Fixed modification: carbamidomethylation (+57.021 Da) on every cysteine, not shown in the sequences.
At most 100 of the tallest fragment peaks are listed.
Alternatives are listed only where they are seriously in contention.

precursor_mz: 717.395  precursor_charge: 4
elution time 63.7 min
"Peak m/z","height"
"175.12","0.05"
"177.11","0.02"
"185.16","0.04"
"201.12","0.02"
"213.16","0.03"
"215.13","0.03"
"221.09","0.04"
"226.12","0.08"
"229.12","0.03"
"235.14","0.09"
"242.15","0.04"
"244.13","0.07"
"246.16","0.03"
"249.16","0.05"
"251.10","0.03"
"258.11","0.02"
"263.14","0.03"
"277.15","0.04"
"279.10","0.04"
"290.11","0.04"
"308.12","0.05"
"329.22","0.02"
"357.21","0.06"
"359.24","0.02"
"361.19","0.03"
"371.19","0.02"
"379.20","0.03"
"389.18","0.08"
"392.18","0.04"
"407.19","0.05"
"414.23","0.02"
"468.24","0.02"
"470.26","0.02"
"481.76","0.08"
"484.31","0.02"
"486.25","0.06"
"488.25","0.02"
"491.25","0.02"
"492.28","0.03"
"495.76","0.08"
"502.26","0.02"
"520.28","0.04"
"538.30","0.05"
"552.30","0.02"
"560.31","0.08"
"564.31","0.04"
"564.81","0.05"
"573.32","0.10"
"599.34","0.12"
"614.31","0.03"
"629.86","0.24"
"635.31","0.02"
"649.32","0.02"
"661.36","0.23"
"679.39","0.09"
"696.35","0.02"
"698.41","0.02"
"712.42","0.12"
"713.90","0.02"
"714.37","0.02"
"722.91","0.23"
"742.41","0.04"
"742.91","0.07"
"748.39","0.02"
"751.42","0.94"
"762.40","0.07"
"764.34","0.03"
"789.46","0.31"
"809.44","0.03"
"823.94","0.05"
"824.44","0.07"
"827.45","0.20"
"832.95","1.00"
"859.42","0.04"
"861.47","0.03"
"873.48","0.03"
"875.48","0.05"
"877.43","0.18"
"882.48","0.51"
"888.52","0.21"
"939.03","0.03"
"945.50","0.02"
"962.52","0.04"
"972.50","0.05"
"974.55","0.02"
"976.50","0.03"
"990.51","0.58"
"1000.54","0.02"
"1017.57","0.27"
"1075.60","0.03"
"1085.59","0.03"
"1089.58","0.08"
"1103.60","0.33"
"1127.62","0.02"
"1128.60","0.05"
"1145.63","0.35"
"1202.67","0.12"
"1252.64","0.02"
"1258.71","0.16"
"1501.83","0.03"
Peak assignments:
175.12 → y(1) +R
246.16 → y(2) +A
359.24 → y(3) +I
560.31 → y(5) +SN
661.36 → y(6) +T
789.46 → y(7) +K
888.52 → y(8) +V
1017.57 → y(9) +E
1145.63 → y(10) +Q
573.32 → y(10)^2
1258.71 → y(11) +I
629.86 → y(11)^2
679.39 → y(12)^2 +V
722.91 → y(13)^2 +S
1501.83 → y(14) +G
751.42 → y(14)^2
832.95 → y(15)^2 +Y
882.48 → y(16)^2 +V
939.03 → y(17)^2 +I
229.12 → b(2) +LD
357.21 → b(3) +K
486.25 → b(4) +E
599.34 → b(5) +L
712.42 → b(6) +I
827.45 → b(7) +D
414.23 → b(7)^2
990.51 → b(8) +Y
495.76 → b(8)^2
1103.60 → b(9) +I
552.30 → b(9)^2
1202.67 → b(10) +V
861.47 → b(15)^2
1000.54 → y(9)-17
1127.62 → y(10)-18
1128.60 → y(10)-17
564.31 → y(10)-18^2
564.81 → y(10)-17^2
713.90 → y(13)-18^2
742.41 → y(14)-18^2
742.91 → y(14)-17^2
823.94 → y(15)-18^2
824.44 → y(15)-17^2
873.48 → y(16)-18^2
468.24 → b(4)-18
809.44 → b(7)-18
972.50 → b(8)-18
1085.59 → b(9)-18
201.12 → a(2)
329.22 → a(3)
962.52 → a(8)
1075.60 → a(9)
185.16 → IV-28 internal
213.16 → IV internal
221.09 → YG internal
235.14 → VY-28 internal
242.15 → IQ internal
244.13 → DK internal
249.16 → YI-28 internal
251.10 → DY-28 internal
258.11 → QE internal
263.14 → VY internal
277.15 → YI internal
279.10 → DY internal
290.11 → YGS-18 internal
308.12 → YGS internal
371.19 → IQE internal
392.18 → IDY internal
407.19 → VYGS internal
470.26 → VIQE internal
484.31 → KELI internal
491.25 → DYIV internal
Putative peptide: LDKELIDYIVYGSVIQEVKTSNIAR
Confidence: very strong
Formula: C129H212N32O41
Calculated monoisotopic mass: 2865.5488 Da
Explained intensity: 87%
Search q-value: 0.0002
Protein match: acetyl-CoA C-acyltransferase (Mtpbeta, O77466)
Species: Drosophila melanogaster
Neutral mass: 2865.551 Da
Stretches of unproven order: L1-D2, S21-N22

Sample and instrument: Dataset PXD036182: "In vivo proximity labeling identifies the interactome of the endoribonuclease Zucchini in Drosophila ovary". This sample is of Drosophila melanogaster origin. Experimental condition: material: ovary; extract: streptavidin-enriched biotinylated peptides. Proteins were proteolysed with trypsin. How were the spectra acquired? On Orbitrap Eclipse, using HCD.